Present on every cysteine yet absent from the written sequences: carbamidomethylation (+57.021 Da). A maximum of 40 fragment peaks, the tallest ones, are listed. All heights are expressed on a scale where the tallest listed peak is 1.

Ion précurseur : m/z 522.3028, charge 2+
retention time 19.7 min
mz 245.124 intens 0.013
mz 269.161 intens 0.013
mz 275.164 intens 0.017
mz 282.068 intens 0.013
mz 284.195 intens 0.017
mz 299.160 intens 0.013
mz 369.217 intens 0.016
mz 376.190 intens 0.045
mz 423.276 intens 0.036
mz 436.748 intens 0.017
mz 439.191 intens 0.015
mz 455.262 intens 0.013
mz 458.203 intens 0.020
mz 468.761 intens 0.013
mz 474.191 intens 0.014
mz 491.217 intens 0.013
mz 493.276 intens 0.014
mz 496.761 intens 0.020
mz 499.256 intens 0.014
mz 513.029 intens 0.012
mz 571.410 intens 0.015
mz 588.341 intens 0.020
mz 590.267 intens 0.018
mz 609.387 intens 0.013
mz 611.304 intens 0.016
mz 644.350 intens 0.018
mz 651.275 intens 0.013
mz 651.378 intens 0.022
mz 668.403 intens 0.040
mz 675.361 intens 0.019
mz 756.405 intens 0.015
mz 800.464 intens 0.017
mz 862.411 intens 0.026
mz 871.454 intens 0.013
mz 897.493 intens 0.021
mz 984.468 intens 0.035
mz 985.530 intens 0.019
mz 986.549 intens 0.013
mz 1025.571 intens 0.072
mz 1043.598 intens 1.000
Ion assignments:
376.190 y_3
491.217 y_4
668.403 b_6
245.124 y_2-NH3
474.191 y_4-NH3
756.405 y_7-H2O
423.276 b_4-NH3
651.378 b_6-NH3
1043.598 precursor
Candidate peptides:
  RLVAIDNSR (highly likely, 90%)
Mods: none
Molecular formula: C43H78N16O14
Calculated monoisotopic mass: 1042.5883 Da
Cleavages seen: 2 of 8
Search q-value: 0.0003
Protein's organism: Caulobacter vibrioides
Residues whose order the peaks leave open: R1-I5, N7-R9

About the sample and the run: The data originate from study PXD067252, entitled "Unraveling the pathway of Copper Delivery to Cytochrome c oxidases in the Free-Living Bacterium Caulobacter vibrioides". Taxonomy: Caulobacter vibrioides NA1000. Digestion of the proteins employed trypsin. The mass spectrometer used for acquisition was timsTOF Pro.